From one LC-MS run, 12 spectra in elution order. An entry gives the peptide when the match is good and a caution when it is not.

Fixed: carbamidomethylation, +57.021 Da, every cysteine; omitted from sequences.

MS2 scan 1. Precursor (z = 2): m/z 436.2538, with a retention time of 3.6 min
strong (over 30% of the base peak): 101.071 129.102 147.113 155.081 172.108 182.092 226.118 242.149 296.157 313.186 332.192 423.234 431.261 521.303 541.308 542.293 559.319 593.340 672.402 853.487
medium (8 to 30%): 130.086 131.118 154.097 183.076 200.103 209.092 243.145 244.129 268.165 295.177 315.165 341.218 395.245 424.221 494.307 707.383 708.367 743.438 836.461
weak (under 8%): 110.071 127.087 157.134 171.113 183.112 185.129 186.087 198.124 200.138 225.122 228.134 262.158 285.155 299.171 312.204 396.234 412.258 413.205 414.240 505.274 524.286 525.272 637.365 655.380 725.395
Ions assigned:
mz,ion
147.113,y1 +K
332.192,y3 +GQ
431.261,y4 +V
559.319,y5 +Q
672.402,y6 +I
743.438,y7 +A
200.103,b2 +QA
313.186,b3 +I
725.395,b7
129.102,y1-H2O
130.086,y1-NH3
315.165,y3-NH3
542.293,y5-NH3
655.380,y6-NH3
182.092,b2-H2O
183.076,b2-NH3
295.177,b3-H2O
296.157,b3-NH3
423.234,b4-H2O
424.221,b4-NH3
707.383,b7-H2O
708.367,b7-NH3
101.071,a1
172.108,a2
157.134,int(AI-CO)
185.129,int(AI)
186.087,int(GQ)
200.138,int(QV-CO)
228.134,int(QV)
242.149,int(IQ)
285.155,int(QVG)
341.218,int(IQV)
Proposed sequence: QAIQVGQK (prob. 99%)
Modified residues: none | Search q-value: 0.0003 | Neutral mass: 870.493 Da | Order taken from the database: G6-Q7

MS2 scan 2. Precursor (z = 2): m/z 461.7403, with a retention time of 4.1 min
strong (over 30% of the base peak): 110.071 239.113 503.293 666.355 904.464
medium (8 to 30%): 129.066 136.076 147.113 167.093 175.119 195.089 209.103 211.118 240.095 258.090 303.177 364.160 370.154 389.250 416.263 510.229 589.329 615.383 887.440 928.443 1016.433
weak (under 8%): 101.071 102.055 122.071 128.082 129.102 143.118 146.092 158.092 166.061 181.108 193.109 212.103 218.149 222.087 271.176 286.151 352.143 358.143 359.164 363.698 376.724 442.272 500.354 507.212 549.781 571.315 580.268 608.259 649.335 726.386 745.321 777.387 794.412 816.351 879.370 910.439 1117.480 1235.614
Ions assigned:
mz,ion
175.119,y1 +R
303.177,y2 +Q
416.263,y3 +I
503.293,y4 +S
666.355,y5 +Y
794.412,y6 +Q
507.212,b4
158.092,y1-NH3
286.151,y2-NH3
649.335,y5-NH3
777.387,y6-NH3
239.113,b2-H2O
240.095,b2-NH3
101.071,a1
136.076,imm(Y)
Proposed sequence: QQYSIQR (prob. 99%)
Modified residues: none | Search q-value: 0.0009 | Neutral mass: 921.466 Da | Order taken from the database: none

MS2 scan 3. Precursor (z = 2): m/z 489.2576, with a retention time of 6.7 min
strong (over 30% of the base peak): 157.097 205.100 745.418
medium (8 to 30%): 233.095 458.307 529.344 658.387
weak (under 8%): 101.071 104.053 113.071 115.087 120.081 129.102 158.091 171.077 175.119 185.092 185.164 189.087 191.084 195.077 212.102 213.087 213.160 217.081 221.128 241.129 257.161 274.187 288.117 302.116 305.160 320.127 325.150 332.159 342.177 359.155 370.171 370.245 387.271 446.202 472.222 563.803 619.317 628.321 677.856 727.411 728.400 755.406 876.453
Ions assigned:
mz,ion
175.119,y1 +R
274.187,y2 +V
387.271,y3 +L
458.307,y4 +A
529.344,y5 +A
658.387,y6 +E
745.418,y7 +S
876.453,y8 +M
233.095,b2 +TM
320.127,b3 +S
158.091,y1-NH3
257.161,y2-NH3
370.245,y3-NH3
727.411,y7-H2O
302.116,b3-H2O
205.100,a2
185.164,int(LV-CO)
189.087,int(SE-CO)
213.160,int(LV)
217.081,int(SE)
288.117,int(SEA)
359.155,int(SEAA)
104.053,imm(M)
Proposed sequence: TMSEAALVR (prob. 99%)
Modified residues: none | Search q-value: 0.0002 | Neutral mass: 976.501 Da | Order taken from the database: none

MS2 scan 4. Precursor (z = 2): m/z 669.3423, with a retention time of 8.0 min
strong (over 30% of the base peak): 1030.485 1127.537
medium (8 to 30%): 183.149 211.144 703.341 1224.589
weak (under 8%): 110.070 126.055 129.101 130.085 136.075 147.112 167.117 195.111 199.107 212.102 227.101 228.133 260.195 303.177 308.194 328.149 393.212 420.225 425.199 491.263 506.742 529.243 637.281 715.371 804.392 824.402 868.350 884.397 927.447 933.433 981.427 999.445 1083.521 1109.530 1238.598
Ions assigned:
mz,ion
147.112,y1 +K
260.195,y2 +L
420.225,y3 +C
491.263,y4 +A
703.341,y6 +PD
804.392,y7 +T
933.433,y8 +E
1030.485,y9 +P
1127.537,y10 +P
1224.589,y11 +P
211.144,b2 +LP
308.194,b3 +P
129.101,y1-H2O
130.085,y1-NH3
506.742,y9-H2O 2+
1109.530,y10-H2O
183.149,a2
167.117,int(PP-CO)
195.111,int(PP)
199.107,int(TP)
227.101,int(PE)
328.149,int(PET)
425.199,int(PPET)
637.281,int(PPETPD)
Proposed sequence: LPPPETPDACLK (prob. 99%)
Modified residues: only the fixed ones | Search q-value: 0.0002 | Neutral mass: 1336.670 Da | Order taken from the database: P7-D8

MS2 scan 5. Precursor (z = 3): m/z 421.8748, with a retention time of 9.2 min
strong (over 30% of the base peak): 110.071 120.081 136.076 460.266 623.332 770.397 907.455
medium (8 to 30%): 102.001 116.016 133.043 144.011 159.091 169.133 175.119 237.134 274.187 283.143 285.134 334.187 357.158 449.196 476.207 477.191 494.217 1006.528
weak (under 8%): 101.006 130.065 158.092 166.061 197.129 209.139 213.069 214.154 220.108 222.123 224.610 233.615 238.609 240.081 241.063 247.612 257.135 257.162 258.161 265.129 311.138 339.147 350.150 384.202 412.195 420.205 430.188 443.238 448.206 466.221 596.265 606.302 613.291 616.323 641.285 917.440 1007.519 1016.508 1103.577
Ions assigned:
mz,ion
175.119,y1 +R
274.187,y2 +V
460.266,y3 +W
623.332,y4 +Y
770.397,y5 +F
907.455,y6 +H
1006.528,y7 +V
1103.577,y8 +P
357.158,b3 +CPV
494.217,b4 +H
247.612,b4 2+
641.285,b5 +F
158.092,y1-NH3
257.162,y2-NH3
443.238,y3-NH3
222.123,y3-NH3 2+
606.302,y4-NH3
240.081,b2-H2O
339.147,b3-H2O
476.207,b4-H2O
238.609,b4-H2O 2+
133.043,a1
466.221,a4
613.291,a5
169.133,int(PV-CO)
197.129,int(PV)
209.139,int(VH-CO)
237.134,int(VH)
283.143,int(FY-CO)
285.134,int(HF)
311.138,int(FY)
334.187,int(PVH)
350.150,int(YW)
384.202,int(VHF)
110.071,imm(H)
120.081,imm(F)
136.076,imm(Y)
159.091,imm(W)
Proposed sequence: CPVHFYWVR (prob. 99%)
Modified residues: only the fixed ones | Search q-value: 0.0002 | Neutral mass: 1262.603 Da | Order taken from the database: none

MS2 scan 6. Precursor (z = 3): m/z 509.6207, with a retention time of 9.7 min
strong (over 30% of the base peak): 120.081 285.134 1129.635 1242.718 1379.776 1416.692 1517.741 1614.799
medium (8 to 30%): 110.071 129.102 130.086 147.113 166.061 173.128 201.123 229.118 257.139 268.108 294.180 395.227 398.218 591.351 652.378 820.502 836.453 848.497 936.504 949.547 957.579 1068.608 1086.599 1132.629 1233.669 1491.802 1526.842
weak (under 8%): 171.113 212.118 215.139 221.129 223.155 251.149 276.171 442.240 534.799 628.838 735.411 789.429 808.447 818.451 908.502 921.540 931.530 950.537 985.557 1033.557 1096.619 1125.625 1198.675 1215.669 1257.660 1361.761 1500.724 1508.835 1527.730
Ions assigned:
mz,ion
147.113,y1 +K
294.180,y2 +F
395.227,y3 +T
591.351,y5 +PV
957.579,y8 +RPI
1129.635,y10 +GD
1242.718,y11 +L
1379.776,y12 +H
285.134,b2 +FH
398.218,b3 +L
936.504,b8
1033.557,b9 +P
1132.629,b10 +V
1233.669,b11 +T
129.102,y1-H2O
130.086,y1-NH3
276.171,y2-H2O
1361.761,y12-H2O
1215.669,b11-H2O
257.139,a2
908.502,a8
1526.842,parent
171.113,int(LG)
173.128,int(VT-CO)
201.123,int(VT)
223.155,int(HL-CO)
251.149,int(HL)
442.240,int(LGDR)
110.071,imm(H)
120.081,imm(F)
Proposed sequence: FHLGDRPIPVTFK (prob. 99%)
Modified residues: none | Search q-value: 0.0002 | Neutral mass: 1525.840 Da | Order taken from the database: G4-D5, R6-I8

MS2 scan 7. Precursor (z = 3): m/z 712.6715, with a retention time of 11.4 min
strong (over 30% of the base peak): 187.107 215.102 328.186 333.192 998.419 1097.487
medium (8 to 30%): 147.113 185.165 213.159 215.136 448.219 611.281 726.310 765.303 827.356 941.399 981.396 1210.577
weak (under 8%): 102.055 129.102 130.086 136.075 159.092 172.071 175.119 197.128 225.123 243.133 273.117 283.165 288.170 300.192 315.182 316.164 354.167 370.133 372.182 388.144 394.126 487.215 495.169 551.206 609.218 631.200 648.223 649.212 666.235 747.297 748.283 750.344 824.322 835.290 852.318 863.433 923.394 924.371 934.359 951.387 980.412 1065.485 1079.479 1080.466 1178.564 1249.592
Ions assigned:
mz,ion
175.119,y1 +R
750.344,y5
863.433,y6 +L
1065.485,y8 +SD
1178.564,y9 +L
1249.592,y10 +A
243.133,b2 +EL
372.182,b3 +E
273.117,y2-NH3
225.123,b2-H2O
354.167,b3-H2O
102.055,a1
215.136,a2
159.092,imm(W)
Proposed sequence: ELELEDSAALSDLHWHDR (prob. 90%)
Modified residues: none | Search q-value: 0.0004 | Neutral mass: 2134.993 Da | Order taken from the database: E1-L2, L4-A8, S11-D12, H14-D17

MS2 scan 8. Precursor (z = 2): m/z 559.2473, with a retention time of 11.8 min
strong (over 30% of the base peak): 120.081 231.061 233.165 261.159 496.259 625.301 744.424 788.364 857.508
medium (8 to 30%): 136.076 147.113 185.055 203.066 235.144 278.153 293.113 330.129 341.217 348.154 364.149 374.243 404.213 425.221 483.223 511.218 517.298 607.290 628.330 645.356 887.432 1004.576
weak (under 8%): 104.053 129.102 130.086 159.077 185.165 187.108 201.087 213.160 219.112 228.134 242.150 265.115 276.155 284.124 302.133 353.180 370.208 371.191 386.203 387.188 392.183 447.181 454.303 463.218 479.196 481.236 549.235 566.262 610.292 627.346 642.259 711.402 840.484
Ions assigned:
mz,ion
147.113,y1 +K
278.153,y2 +M
425.221,y3 +F
496.259,y4 +A
625.301,y5 +E
788.364,y6 +Y
887.432,y7 +V
231.061,b2 +DD
330.129,b3 +V
129.102,y1-H2O
130.086,y1-NH3
607.290,y5-H2O
203.066,a2
302.133,a3
201.087,int(EA)
219.112,int(AF)
293.113,int(YE)
348.154,int(EAF)
364.149,int(YEA)
392.183,int(VYE)
463.218,int(VYEA)
479.196,int(EAFM)
511.218,int(YEAF)
104.053,imm(M)
120.081,imm(F)
136.076,imm(Y)
Proposed sequence: DDVYEAFMK (prob. 99%)
Modified residues: none | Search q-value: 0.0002 | Neutral mass: 1116.480 Da | Order taken from the database: none

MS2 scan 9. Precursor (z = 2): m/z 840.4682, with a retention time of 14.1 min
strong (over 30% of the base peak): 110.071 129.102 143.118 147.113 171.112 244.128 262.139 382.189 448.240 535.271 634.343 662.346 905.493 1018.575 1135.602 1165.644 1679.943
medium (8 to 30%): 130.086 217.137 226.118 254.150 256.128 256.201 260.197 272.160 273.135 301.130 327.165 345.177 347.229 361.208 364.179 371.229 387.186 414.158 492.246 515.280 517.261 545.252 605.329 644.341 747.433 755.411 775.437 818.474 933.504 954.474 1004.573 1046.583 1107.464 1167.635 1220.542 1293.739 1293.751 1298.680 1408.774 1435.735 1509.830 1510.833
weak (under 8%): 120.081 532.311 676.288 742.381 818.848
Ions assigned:
mz,ion
147.113,y1 +K
262.139,y2 +D
361.208,y3 +V
448.240,y4 +S
535.271,y5 +S
634.343,y6 +V
905.493,y9 +SAI
1018.575,y10 +L
1165.644,y11 +F
1293.739,y12 +K
1408.774,y13 +D
755.411,y14 2+ +T
171.112,b2 +AV
272.160,b3 +T
387.186,b4 +D
515.280,b5 +K
662.346,b6 +F
775.437,b7 +L
933.504,b9 +SA
1046.583,b10 +I
129.102,y1-H2O
130.086,y1-NH3
244.128,y2-H2O
517.261,y5-H2O
254.150,b3-H2O
644.341,b6-H2O
143.118,a2
747.433,a7
327.165,int(TDK-H2O)
345.177,int(TDK)
371.229,int(SAIV)
492.246,int(TDKF)
120.081,imm(F)
Proposed sequence: AVTDKFLSAIVSSVDK (prob. 99%)
Modified residues: none | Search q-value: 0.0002 | Neutral mass: 1678.922 Da | Order taken from the database: A1-V2, S8-A9

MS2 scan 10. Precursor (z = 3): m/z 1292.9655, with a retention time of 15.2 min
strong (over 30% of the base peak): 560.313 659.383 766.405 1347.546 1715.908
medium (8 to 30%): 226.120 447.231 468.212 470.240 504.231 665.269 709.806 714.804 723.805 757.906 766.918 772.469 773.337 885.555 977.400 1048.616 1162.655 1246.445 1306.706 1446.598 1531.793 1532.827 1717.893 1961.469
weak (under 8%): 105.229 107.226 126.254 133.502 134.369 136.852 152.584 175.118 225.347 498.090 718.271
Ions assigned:
mz,ion
175.118,y1 +R
447.231,y4 +GSQ
560.313,y5 +L
659.383,y6 +V
772.469,y7 +I
885.555,y8 +L
1048.616,y9 +Y
1162.655,y10 +N
1306.706,y12 +GS
1531.793,y14 +PQ
766.405,y14 2+
1715.908,y16 +PS
977.400,b8
1347.546,b12
1446.598,b13 +V
723.805,b13 2+
773.337,b14 2+ +V
757.906,y14-NH3 2+
665.269,b12-H2O 2+
714.804,b13-H2O 2+
226.120,int(PQ)
Proposed sequence: VMDM(ox)LHSM(ox)GPDTVVITSSDLPSPQGSNYLIVLGSQR (prob. 40%); or VM(ox)DM(ox)LHSMGPDTVVITSSDLPSPQGSNYLIVLGSQR (prob. 25%); or VM(ox)DMLHSM(ox)GPDTVVITSSDLPSPQGSNYLIVLGSQR (prob. 25%)
The fragments leave the site open.
Neutral mass: 3875.875 Da

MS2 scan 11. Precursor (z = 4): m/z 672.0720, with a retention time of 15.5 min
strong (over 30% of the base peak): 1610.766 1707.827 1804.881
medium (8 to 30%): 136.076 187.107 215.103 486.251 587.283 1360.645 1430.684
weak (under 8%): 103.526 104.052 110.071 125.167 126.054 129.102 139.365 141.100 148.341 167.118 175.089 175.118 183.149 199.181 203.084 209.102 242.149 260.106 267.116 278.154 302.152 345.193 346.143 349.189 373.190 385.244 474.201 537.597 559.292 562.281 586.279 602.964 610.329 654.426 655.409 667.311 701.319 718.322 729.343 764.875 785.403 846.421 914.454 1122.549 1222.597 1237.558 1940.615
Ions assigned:
mz,ion
278.154,y2 +MK
349.189,y3 +A
486.251,y4 +H
785.403,y6 +LW
914.454,y7 +E
1122.549,y9 +AH
1237.558,y10 +D
1610.766,y13 +PLY
537.597,y13 3+
1707.827,y14 +P
1804.881,y15 +P
215.103,b2 +DV
346.143,b3 +M
474.201,b5 +AG
587.283,b6 +L
718.322,b7 +M
129.102,y1-H2O
1430.684,b13-H2O
187.107,a2
559.292,a6
175.089,int(MA-CO)
203.084,int(MA)
209.102,int(AH)
242.149,int(AGL)
260.106,int(MAG)
302.152,int(VMA)
373.190,int(MAGL)
104.052,imm(M)
110.071,imm(H)
136.076,imm(Y)
Proposed sequence: DVMAGLMYPPPLYDAHELWHAMK (prob. 99%)
Modified residues: none | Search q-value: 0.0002 | Neutral mass: 2684.259 Da | Order taken from the database: D1-V2, A4-G5, P11-Y13, A15-H16, L18-W19, M22-K23

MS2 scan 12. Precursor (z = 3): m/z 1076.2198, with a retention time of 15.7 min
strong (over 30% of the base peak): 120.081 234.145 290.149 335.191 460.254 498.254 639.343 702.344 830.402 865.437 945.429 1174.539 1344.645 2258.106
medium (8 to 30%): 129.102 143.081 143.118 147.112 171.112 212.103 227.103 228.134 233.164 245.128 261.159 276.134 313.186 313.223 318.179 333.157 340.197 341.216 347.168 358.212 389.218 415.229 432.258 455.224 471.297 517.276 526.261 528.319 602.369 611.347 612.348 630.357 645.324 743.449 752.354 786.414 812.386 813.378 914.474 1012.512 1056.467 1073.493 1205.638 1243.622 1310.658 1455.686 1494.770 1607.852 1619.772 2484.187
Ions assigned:
mz,ion
147.112,y1 +K
234.145,y2 +S
335.191,y3 +T
498.254,y4 +Y
645.324,y5 +F
702.344,y6 +G
830.402,y7 +Q
945.429,y8 +D
1073.493,y9 +Q
1174.539,y10 +T
1344.645,y12 +GL
1619.772,y14 +FQ
2258.106,y20
2484.187,y22 +PE
143.081,b2 +AA
290.149,b3 +F
460.254,b5 +IG
630.357,b7 +IG
743.449,b8 +L
1494.770,b15
1607.852,b16 +I
129.102,y1-H2O
812.386,y7-H2O
813.378,y7-NH3
1056.467,y9-NH3
1455.686,y13-NH3
612.348,b7-H2O
432.258,a5
602.369,a7
143.118,int(IG-CO)
171.112,int(IG)
212.103,int(PN)
227.103,int(PE)
228.134,int(GIG)
233.164,int(FI-CO)
261.159,int(FI)
276.134,int(FQ)
318.179,int(FIG)
333.157,int(FQG)
340.197,int(PNK)
341.216,int(IGIG)
389.218,int(IFQ)
455.224,int(PNKD)
526.261,int(PNKDA)
639.343,int(PNKDAI)
120.081,imm(F)
Proposed sequence: AAFIGIGLPEPNKDAIFQGLTQDQGFYTSK (prob. 98%)
Modified residues: none | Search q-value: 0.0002 | Neutral mass: 3225.638 Da | Order taken from the database: I4-G5, I6-G7, P9-E10, P11-A15, F17-Q18, G19-L20

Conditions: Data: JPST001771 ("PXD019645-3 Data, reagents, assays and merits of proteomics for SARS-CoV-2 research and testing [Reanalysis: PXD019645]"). The study provides deep proteomes of cell line models used in SARS-CoV-2 research (Calu-3, Caco-2, ACE2-transfected A549, Vero E6) and follows proteome changes upon SARS-CoV-2 infection of Vero E6 cells. It also builds spectral libraries for DIA and PRM assays of viral proteins. Protease used: trypsin. Instrument | Orbitrap Fusion Lumos.